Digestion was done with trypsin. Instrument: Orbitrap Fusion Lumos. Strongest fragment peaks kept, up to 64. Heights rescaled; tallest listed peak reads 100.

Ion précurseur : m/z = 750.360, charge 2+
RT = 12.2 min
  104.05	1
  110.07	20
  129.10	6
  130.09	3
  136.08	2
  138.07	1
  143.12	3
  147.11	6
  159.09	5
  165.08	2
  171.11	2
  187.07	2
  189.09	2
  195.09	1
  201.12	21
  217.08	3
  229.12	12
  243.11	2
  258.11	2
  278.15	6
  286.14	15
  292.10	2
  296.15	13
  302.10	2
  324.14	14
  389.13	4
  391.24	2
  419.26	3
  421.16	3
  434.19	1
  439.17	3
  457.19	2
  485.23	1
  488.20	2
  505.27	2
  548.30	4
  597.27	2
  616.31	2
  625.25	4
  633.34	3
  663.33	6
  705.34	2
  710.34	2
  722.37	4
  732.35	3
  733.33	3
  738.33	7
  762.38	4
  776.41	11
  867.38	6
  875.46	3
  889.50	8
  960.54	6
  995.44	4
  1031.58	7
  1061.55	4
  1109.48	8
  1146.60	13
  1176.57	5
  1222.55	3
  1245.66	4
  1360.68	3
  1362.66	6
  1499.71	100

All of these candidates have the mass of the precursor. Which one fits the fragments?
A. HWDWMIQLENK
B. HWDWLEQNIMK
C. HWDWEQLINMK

B, namely HWDWLEQNIMK. b and y ions matched in the spectrum: 8 for A, 19 for B and 12 for C.

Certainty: 99%
Peak identities: 104.05: imm. M | 110.07: imm. H | 129.10: y1-H2O+ | 130.09: y1-NH3+ | 147.11: y1+ | 159.09: imm. W | 278.15: y2+ | 296.15: a2+ | 324.14: b2+ | 391.24: y3+ | 421.16: b3-H2O+ | 434.19: b6++ | 439.17: b3+ | 485.23: internal LEQN | 488.20: internal WDW | 505.27: y4+ | 616.31: y5-NH3+ | 625.25: b4+ | 633.34: y5+ | 710.34: a5+ | 738.33: b5+ | 762.38: y6+ | 867.38: b6+ | 875.46: y7+ | 995.44: b7+ | 1061.55: y8+ | 1109.48: b8+ | 1176.57: y9+ | 1222.55: b9+ | 1362.66: y10+ | 1499.71: precursor+